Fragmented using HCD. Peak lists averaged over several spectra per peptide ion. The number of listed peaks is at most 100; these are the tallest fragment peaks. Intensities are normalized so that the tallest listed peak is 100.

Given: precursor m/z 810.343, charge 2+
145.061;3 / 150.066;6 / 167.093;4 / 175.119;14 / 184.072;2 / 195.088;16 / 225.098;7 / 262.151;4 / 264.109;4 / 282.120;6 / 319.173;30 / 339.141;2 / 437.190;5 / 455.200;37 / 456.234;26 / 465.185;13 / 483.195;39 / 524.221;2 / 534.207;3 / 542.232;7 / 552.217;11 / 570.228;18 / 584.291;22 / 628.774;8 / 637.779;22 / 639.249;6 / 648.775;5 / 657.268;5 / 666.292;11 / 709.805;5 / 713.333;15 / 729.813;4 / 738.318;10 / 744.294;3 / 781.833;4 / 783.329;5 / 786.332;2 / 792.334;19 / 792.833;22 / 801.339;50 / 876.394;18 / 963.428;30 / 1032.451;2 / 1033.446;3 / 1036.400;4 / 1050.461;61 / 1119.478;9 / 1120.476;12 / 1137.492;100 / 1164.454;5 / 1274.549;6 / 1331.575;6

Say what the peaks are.
145.061 (b2) | 167.093 (internal GH-CO) | 175.119 (y1) | 184.072 (b3-H2O) | 195.088 (internal GH) | 225.098 (internal HS) | 262.151 (y2) | 264.109 (internal SGH-H2O) | 282.120 (internal SGH) | 319.173 (y3) | 339.141 (internal GSGH) | 455.200 (a6) | 456.234 (y4) | 465.185 (b6-H2O) | 483.195 (b6) | 542.232 (a7) | 552.217 (b7-H2O) | 570.228 (b7) | 584.291 (y5) | 628.774 (y11-H2O^2) | 637.779 (y11^2) | 639.249 (b8-H2O) | 666.292 (y12^2) | 709.805 (y13^2) | 713.333 (y6) | 738.318 (y14^2) | 744.294 (b9) | 781.833 (y15^2) | 801.339 (prec-H2O^2) | 876.394 (y7) | 963.428 (y8) | 1032.451 (y9-H2O) | 1036.400 (b11) | 1050.461 (y9) | 1119.478 (y10-H2O) | 1120.476 (y10-NH3) | 1137.492 (y10) | 1164.454 (b12) | 1274.549 (y11) | 1331.575 (y12)

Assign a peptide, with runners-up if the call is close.
GSGSGHSSSYEQHGSR
Reliability: near certain

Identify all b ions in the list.
b2, b6, b7, b9, b11 and b12.

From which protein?
Hornerin (HRNR, Q86YZ3), residues 948 to 963.

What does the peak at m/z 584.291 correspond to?
m/z 584.291: y5, the last 5 residues (QHGSR), charge 1+.

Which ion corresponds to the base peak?
The peak at m/z 1137.492 comes from y10, that is, the last 10 residues (SSSYEQHGSR), charge 1+.